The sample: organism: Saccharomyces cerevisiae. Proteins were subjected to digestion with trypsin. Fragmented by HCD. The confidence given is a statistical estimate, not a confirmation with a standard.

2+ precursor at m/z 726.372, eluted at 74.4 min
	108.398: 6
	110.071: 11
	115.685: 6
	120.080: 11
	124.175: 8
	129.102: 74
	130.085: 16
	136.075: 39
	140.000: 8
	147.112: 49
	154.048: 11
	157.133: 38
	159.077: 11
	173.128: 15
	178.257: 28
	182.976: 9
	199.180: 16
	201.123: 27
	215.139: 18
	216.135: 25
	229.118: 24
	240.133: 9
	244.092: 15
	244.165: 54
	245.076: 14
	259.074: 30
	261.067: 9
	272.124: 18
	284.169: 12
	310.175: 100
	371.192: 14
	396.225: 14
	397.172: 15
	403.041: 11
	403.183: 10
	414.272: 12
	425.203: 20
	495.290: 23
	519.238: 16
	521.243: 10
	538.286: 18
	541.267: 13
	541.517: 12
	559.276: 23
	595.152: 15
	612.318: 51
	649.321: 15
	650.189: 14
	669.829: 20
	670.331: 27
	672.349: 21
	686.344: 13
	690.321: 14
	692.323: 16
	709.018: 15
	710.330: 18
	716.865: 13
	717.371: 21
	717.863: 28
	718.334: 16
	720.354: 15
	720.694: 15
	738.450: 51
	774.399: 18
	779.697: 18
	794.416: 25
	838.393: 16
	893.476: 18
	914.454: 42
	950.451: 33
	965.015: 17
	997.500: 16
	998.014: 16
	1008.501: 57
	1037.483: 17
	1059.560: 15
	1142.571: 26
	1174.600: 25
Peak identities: 147.112 y1 +K; 310.175 y2 +Y; 425.203 y3 +D; 538.286 y4 +I; 794.416 y6 +QQ; 893.476 y7 +V; 1008.501 y8 +D; 612.318 y10(2+) +SK; 669.829 y11(2+) +D; 229.118 b2 +LD; 559.276 b5 +SKD; 914.454 b8 +VQQ; 1142.571 b10 +ID; 129.102 y1-H2O; 130.085 y1-NH3; 649.321 y5-NH3; 541.267 b5-H2O; 201.123 a2; 717.371 precursor-H2O(2+); 717.863 precursor-NH3(2+); 136.075 immonium Y; 670.331 y11(2+) iso1
Top hit: LDSKDVQQIDYK
Assignment confidence: firm
PTMs: none | Formula: C63H102N16O23 | Explained intensity: 44% | Cleavages seen: 9 of 11 | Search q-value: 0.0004 | Cleavage: one end was not made by the enzyme